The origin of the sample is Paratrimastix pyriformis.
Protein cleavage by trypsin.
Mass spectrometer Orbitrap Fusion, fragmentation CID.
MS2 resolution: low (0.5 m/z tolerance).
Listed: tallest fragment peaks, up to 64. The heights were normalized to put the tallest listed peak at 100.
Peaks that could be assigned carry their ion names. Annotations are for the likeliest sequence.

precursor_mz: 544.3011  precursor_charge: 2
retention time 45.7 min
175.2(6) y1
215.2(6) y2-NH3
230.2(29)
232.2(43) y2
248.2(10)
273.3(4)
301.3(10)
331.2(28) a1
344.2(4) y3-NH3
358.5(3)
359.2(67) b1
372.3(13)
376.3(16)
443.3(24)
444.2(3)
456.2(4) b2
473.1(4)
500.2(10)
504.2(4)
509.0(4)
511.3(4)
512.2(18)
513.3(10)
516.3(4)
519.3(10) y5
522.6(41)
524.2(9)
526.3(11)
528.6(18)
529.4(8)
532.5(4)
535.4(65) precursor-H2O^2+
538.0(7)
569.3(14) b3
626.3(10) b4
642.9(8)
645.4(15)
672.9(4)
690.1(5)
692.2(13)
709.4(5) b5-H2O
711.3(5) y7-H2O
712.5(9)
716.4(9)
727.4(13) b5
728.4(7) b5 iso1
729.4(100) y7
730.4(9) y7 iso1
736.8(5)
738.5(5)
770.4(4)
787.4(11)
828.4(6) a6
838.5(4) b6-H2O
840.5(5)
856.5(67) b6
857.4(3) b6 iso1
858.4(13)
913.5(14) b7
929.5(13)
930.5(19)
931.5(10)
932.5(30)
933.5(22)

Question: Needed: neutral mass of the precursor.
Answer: 1086.588 Da = 2 × (m/z − 1.00728).

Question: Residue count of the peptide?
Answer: 8 residues in total.

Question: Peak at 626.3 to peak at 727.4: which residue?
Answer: The spacing of 101.1 matches threonine (T), whose residue mass is 101.0.

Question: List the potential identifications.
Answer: [+229.1629]-EPIGTEGR, high

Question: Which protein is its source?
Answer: Glucose-6-phosphate 1-dehydrogenase (PAPYR_3263, A0ABQ8UN60), residues 796 to 803.

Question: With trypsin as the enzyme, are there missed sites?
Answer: No site was missed.